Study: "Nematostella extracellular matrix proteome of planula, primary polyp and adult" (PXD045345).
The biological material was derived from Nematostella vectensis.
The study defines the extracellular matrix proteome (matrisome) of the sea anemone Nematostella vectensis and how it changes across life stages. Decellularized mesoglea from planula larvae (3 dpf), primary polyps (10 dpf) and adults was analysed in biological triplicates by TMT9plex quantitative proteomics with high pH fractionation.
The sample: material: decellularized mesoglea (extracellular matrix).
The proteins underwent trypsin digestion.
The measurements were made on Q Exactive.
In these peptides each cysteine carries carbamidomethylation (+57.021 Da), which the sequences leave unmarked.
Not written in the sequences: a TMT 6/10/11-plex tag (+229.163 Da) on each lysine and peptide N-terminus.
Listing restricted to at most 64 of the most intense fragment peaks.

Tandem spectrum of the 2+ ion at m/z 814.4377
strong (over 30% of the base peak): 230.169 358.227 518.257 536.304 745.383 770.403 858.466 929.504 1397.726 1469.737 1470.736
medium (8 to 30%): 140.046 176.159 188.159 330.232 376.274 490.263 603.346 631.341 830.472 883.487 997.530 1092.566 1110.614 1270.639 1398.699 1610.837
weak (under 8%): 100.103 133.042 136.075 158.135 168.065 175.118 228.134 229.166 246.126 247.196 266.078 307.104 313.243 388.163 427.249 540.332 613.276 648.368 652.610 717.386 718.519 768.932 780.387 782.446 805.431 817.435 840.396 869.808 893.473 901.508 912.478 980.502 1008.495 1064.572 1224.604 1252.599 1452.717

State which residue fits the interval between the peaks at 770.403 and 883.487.
The gap equals 113.084 and corresponds to leucine or isoleucine (L/I), which has a residue mass of 113.084.

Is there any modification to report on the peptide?
No, none.

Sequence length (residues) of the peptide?
9 residues in total.

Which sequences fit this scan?
* QCINIAYCK 0.99

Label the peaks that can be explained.
  376.27 y1
  536.30 y2
  770.40 y4
  883.49 y5
  997.53 y6
  1110.61 y7
  1270.64 y8
  358.23 b1
  518.26 b2
  631.34 b3
  745.38 b4
  858.47 b5
  929.50 b6
  1092.57 b7
  1252.60 b8
  980.50 y6-NH3
  912.48 b6-NH3
  330.23 a1
  490.26 a2
  603.35 a3
  717.39 a4
  830.47 a5
  901.51 a6
  1064.57 a7
  1224.60 a8
  805.43 precursor-H2O²⁺
  228.13 internal IN
  388.16 internal CIN
  133.04 Imm-C(cam)
  136.08 Imm-Y
  230.17 cleaved tag

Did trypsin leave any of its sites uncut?
No site was missed.

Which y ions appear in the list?
y1, y2, y4, y5, y6, y7 and y8.

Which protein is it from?
Uncharacterized protein (NEMVEDRAFT_v1g198603, A7RKX1), residues 69 to 77.